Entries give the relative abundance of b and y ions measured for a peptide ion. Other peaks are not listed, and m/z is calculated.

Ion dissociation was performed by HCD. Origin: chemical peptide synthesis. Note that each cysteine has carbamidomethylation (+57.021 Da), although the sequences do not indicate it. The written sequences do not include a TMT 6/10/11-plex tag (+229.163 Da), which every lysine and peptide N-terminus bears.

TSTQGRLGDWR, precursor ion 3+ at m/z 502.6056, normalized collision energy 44
175.1190   33 y1
331.2179   9 b1
361.1983   100 y2
418.2499   11 b2
430.2303   1 y7++
430.7430   6 b6++
476.2252   1 y3
515.7958   2 b8++
519.2976   10 b3
533.2466   10 y4
573.3093   29 b9++
588.2994   1 y10++
646.3307   7 y5
647.3562   5 b4
704.3776   3 b5

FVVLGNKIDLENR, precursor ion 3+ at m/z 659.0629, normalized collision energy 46
175.1190   100 y1
289.1619   76 y2
377.2386   85 b1
418.2045   8 y3
476.3070   78 b2
531.2885   82 y4
575.3754   56 b3
608.8945   13 b7++
644.3646   5 y9++
646.3155   10 y5
688.4595   13 b4
722.9500   19 b9++
745.4810   9 b5
759.3995   13 y6
1287.7218   5 y9

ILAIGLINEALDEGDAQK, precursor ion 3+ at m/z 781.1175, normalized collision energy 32
343.2543   6 b1
376.2757   56 y1
438.7349   1 y6++
456.3383   9 b2
496.2483   1 y7++
504.3343   45 y2
527.3754   20 b3
552.7903   2 y8++
575.3714   52 y3
640.4595   31 b4
690.3984   23 y4
697.4810   54 b5
747.4199   66 y5
810.5651   100 b6
876.4624   26 y6
923.6491   60 b7
991.4894   55 y7
1037.6920   11 b8
1104.5735   23 y8
1166.7346   12 b9
1175.6106   11 y9
1237.7717   13 b10
1304.6532   2 y10
1350.8558   4 b11
1418.6960   4 y11
1465.8827   2 b12

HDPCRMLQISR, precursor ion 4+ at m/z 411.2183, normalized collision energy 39
175.1190   81 y1
184.1182   77 b1++
241.6317   30 b2++
262.1510   51 y2
290.1581   4 b3++
299.1517   28 b5+++
342.8319   4 b6+++
367.2291   100 b1
375.2350   49 y3
387.5391   7 y9+++
448.2239   30 b5++
452.2633   13 y7++
482.2561   81 b2
503.2936   27 y4
513.7442   12 b6++
532.2786   34 y8++
570.2862   7 b7++
579.3088   7 b3
580.8050   63 y9++
616.3777   11 y5
747.4182   12 y6

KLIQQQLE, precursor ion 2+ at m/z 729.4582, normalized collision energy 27
148.0604   3 y1
261.1445   4 y2
389.2031   3 y3
471.3311   11 b4++
517.2617   1 y4
535.3604   23 b5++
587.4281   6 b1
599.3896   100 b6++
645.3203   2 y5
655.9316   71 b7++
700.5121   5 b2
813.5963   10 b3
941.6548   9 b4
1069.7134   7 b5
1197.7720   2 b6

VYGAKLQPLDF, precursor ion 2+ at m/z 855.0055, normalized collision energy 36
166.0863   2 y1
281.1132   6 y2
329.2386   44 b1
394.1973   2 y3
489.3128   24 b5++
491.2500   13 y4
492.3019   11 b2
545.8549   29 b6++
549.3234   6 b3
609.8842   100 b7++
619.3086   1 y5
620.3605   6 b4
658.4105   6 b8++
714.9526   12 b9++
772.4661   36 b10++
977.6184   5 b5
1089.6505   2 y7
1090.7025   5 b6
1217.7091   3 y9
1218.7611   8 b7
1380.7725   4 y10

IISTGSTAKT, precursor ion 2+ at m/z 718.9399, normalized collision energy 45
343.2543   100 b1
456.3383   32 b2
477.3234   14 y2
543.3704   16 b3
548.3605   11 y3
644.4180   5 b4
649.4082   5 y4
701.4395   6 b5
736.4402   2 y5
788.4716   7 b6
793.4617   5 y6
889.5192   4 b7
894.5094   3 y7
960.5563   2 b8
981.5414   4 y8
1094.6255   2 y9

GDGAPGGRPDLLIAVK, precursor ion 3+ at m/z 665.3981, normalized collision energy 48
287.1917   12 b1
330.2363   17 y4++
376.2757   69 y1
402.2186   62 b2
449.2406   13 b8++
459.2401   45 b3
475.3441   34 y2
497.7670   1 b9++
530.2772   100 b4
546.3813   46 y3
555.2805   51 b10++
611.8225   9 b11++
627.3300   4 b5
659.4653   18 y4
668.3646   10 b12++
684.3514   9 b6
724.9066   6 b13++
741.3729   10 b7
760.4252   3 b14++
772.5494   7 y5
796.9879   3 y14++
885.6335   3 y6
1097.7131   3 y8
1109.5537   4 b10
1335.7218   1 b12

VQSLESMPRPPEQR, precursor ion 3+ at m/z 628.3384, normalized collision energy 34
175.1190   15 y1
303.1775   38 y2
313.6665   4 y5++
329.2386   7 b1
440.2434   4 y7++
457.2972   5 b2
529.2729   2 y4
544.3292   8 b3
549.2797   21 y9++
626.3256   19 y5
629.3448   100 b9++
657.4133   7 b4
670.3430   1 y11++
713.8590   2 y12++
777.8883   8 y13++
786.4559   12 b5
790.9188   24 b12++
854.9481   5 b13++
873.4879   7 b6
1004.5284   2 b7

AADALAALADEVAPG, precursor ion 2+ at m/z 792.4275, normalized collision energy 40
173.0921   86 y2
244.1292   10 y3
301.2073   6 b1
487.2714   33 b3
558.3085   46 b4
671.3926   63 b5
742.4297   65 b6
813.4668   100 b7
926.5508   14 b8
997.5880   4 b9
1112.6149   9 b10
1241.6575   5 b11